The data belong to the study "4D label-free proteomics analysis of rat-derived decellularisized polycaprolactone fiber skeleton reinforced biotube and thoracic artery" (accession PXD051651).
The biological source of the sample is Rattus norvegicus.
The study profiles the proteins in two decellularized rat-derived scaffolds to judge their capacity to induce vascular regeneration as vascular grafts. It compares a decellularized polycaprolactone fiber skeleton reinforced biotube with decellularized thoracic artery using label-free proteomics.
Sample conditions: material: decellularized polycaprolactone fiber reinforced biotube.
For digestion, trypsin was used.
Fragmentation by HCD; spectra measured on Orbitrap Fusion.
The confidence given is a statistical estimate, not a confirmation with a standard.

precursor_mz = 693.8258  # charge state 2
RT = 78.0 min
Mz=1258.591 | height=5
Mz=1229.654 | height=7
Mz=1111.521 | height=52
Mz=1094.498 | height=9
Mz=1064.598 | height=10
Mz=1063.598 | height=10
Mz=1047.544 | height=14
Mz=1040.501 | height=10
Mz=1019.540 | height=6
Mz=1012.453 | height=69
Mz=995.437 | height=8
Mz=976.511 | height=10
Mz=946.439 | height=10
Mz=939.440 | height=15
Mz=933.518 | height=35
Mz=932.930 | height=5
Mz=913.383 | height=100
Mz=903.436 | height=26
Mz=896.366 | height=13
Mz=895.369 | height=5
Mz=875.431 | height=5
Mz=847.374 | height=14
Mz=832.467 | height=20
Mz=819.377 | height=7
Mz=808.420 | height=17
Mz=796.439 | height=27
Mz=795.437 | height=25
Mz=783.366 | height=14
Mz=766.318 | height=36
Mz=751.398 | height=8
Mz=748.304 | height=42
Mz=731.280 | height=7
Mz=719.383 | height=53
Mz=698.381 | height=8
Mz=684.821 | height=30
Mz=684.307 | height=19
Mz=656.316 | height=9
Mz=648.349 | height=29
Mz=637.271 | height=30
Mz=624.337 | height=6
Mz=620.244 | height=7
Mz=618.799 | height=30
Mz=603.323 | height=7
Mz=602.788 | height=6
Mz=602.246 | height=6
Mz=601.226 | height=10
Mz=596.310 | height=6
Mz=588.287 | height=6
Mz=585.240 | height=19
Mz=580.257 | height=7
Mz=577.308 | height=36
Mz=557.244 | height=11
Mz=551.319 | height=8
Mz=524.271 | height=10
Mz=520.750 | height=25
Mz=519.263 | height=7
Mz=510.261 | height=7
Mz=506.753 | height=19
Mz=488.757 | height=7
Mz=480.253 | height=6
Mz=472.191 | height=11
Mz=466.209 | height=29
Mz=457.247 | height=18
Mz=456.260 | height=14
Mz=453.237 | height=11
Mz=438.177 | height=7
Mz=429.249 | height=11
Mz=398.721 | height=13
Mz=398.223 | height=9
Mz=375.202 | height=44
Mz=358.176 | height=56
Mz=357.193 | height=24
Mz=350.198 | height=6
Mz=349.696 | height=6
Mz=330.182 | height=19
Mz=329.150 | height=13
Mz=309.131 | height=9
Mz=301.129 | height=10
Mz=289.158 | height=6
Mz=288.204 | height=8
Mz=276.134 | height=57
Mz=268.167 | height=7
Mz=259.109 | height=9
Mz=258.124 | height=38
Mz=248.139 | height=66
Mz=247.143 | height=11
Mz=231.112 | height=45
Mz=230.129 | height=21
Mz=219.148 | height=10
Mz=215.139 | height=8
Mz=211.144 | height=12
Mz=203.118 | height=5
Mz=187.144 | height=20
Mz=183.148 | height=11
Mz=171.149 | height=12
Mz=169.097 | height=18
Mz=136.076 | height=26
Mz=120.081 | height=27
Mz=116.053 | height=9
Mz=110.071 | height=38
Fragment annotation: y2 (329.15) | y3 (466.21) | y4 (580.26) | y5 (637.27) | y6 (766.32) | y7 (913.38) | y8 (1012.45) | y9 (1111.52) | y10 (1258.59) | b2 (276.13) | b3 (375.20) | y5-17 (620.24) | y6-18 (748.30) | y7-18 (895.37) | y7-17 (896.37) | y9-17 (1094.50) | b2-18 (258.12) | b2-17 (259.11) | b3-18 (357.19) | b3-17 (358.18) | b4-18 (456.26) | b4-17 (457.25) | b5-18 (603.32) | b8-18 (903.44) | b9-18 (1040.50) | b9-18^2+ (520.75) | a2 (248.14) | parent-18^2+ (684.82) | internal FV-28 (219.15) | internal FV (247.14) | internal HY (301.13) | internal GNH (309.13) | internal EGNH (438.18) | internal GNHY (472.19) | Imm-H (110.07) | Imm-F (120.08) | Imm-Y (136.08)
Best match: QFVVFEGNHYF, probability 99%
Chemical formula: C68H87N15O17; Cleavages seen: 9 of 10; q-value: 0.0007; Protein match: Dolichyl-diphosphooligosaccharide--protein glycosyltransferase subunit 1 (Rpn1, P07153); Position in protein: 150-160; Organism: Rattus norvegicus; Observed mass: 1385.637 Da; Cleavage: one end was not made by the enzyme; Order not shown by the fragments: Y10-F11